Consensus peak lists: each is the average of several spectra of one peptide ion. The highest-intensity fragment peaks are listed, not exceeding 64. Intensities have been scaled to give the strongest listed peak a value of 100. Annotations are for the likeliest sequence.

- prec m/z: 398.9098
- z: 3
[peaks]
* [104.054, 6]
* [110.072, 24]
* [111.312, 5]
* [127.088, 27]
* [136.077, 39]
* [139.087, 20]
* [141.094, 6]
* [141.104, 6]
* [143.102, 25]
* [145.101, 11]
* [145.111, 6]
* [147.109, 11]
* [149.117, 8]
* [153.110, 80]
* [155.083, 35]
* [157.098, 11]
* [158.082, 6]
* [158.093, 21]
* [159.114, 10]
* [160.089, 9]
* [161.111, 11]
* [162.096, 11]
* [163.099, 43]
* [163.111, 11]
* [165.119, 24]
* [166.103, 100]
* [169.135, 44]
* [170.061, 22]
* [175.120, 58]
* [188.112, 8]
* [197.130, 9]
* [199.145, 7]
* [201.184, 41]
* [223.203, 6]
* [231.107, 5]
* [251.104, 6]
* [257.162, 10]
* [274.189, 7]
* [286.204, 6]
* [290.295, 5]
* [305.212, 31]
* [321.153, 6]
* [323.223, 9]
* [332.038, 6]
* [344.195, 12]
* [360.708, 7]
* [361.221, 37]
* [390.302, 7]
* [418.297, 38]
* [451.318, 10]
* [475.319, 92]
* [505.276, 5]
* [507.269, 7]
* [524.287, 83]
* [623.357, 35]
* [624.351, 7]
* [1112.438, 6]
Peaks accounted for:
- 175.120: y1
- 274.189: y2
- 361.221: y3
- 524.287: y4
- 623.357: y5
- 360.708: y6++
- 418.297: b1
- 475.319: b2
- 158.093: y1-NH3
- 257.162: y2-NH3
- 344.195: y3-NH3
- 390.302: a1
- 136.077: imm Y
- 305.212: tag ion
- 624.351: y5 isotope
Sequences that fit:
#1 (+304.21)-LGPVYSVR [very high, 99%]
Mods: an iTRAQ 8-plex tag on the N-terminus
Intensity explained: 40%
Backbone bonds with an ion: 7 of 7
Taxon: Escherichia coli
Stretches of unproven order: none

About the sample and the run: organism=Escherichia coli. Fragmentation | HCD.